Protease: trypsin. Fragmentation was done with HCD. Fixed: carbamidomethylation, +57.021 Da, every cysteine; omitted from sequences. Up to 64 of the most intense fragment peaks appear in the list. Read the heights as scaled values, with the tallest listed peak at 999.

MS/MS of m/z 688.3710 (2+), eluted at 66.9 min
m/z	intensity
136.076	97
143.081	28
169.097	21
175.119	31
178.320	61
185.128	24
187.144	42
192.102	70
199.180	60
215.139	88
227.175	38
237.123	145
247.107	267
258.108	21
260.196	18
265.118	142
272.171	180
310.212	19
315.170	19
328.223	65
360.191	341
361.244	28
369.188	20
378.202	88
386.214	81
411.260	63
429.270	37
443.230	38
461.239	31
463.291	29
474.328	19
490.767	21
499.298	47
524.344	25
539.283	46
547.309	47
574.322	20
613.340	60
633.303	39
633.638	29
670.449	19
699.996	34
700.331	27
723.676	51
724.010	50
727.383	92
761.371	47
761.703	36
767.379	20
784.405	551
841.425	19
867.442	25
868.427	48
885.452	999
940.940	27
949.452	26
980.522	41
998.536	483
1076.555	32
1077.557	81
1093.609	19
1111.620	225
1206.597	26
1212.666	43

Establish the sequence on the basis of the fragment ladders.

From precursor m/z 688.3710 and charge 2+, the neutral mass comes to 1374.727 Da.

y series, read from the C-terminus, starting from water plus a proton (19.018):
y1 175.119: +156.101 = R
y2 272.171: +97.052 = P
y3 386.214: +114.043 = N
y4 499.298: +113.084 = L/I
y5 613.340: +114.042 = N
y6 727.383: +114.043 = N
y7 784.405: +57.022 = G
y8 885.452: +101.047 = T
y9 998.536: +113.084 = L/I
y10 1111.620: +113.084 = L/I
y11 1212.666: +101.046 = T
MH+ - last y ion: 163.07 = Y

Reading the b ions from the N-terminus, with a proton (1.007) as the start:
b2 265.118: +264.111 = tentatively T + Y, order unknown
b3 378.202: +113.084 = L/I

Match = YTLLTGNNLNPR, mass (calc.) = 1374.726 Da. These steps cannot tell L from I.

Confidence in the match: high, 99%
Ions assigned: y1 = 175.12 | y2 = 272.17 | y3 = 386.21 | y4 = 499.30 | y5 = 613.34 | y6 = 727.38 | y7 = 784.41 | y8 = 885.45 | y8^2 = 443.23 | y9 = 998.54 | y10 = 1111.62 | y11 = 1212.67 | b2 = 265.12 | b3 = 378.20 | y3-17 = 369.19 | y7-17 = 767.38 | y8-18 = 867.44 | y8-17 = 868.43 | y9-18 = 980.52 | y9-18^2 = 490.77 | y10-18 = 1093.61 | y10-18^2 = 547.31 | b2-18 = 247.11 | b3-18 = 360.19 | b5-18 = 574.32 | a2 = 237.12 | int(TL-28) = 187.14 | int(LL-28) = 199.18 | int(TL) = 215.14 | int(LL) = 227.18 | int(TLL-18) = 310.21 | int(TLL) = 328.22 | int(TLLT) = 429.27 | immonium Y = 136.08